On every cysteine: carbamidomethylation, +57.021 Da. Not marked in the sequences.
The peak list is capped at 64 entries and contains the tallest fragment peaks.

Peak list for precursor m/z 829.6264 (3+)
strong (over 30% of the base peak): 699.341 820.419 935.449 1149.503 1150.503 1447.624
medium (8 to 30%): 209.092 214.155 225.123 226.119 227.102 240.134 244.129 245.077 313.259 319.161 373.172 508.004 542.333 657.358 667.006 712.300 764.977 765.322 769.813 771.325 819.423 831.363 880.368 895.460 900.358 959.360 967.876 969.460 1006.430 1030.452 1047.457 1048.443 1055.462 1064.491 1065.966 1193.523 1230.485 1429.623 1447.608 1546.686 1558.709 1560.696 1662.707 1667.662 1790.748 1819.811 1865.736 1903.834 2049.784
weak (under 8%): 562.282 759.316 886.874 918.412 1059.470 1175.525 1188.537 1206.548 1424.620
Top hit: QIDS[Phospho]S[Phospho]EEDDDEEDYDNDK[Label:2H(4)]R[Label:13C(6)], probability 99%
Precursor error: +0.4 ppm; Bond coverage: 10 of 18; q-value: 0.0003; Source protein: Chromodomain-helicase-DNA-binding protein 1 (CHD1, O14646); Order taken from the database: Q1-E6, N16-D17, K18-R19
Ion assignments: y2 +K[Label:2H(4)]R[Label:13C(6)] (313.259) | y4 +ND (542.333) | y5 +D (657.358) | y6 +Y (820.419) | y7 +D (935.449) | y8 +E (1064.491) | y9 +E (1193.523) | y11++ +DD (712.300) | y12++ +D (769.813) | y13 +E (1667.662) | y8-NH3 (1047.457) | y9-H2O (1175.525) | y15-H3PO4 (1865.736) | b2-NH3 (225.123) | a2 (214.155)

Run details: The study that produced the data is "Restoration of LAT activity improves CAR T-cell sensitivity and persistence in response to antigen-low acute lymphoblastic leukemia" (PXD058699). The sample derives from Homo sapiens. The protease used was trypsin. Mass spectrometer: Q Exactive HF-X. Fragment m/z values are singly charged equivalents where a charge could be assigned, and as recorded otherwise.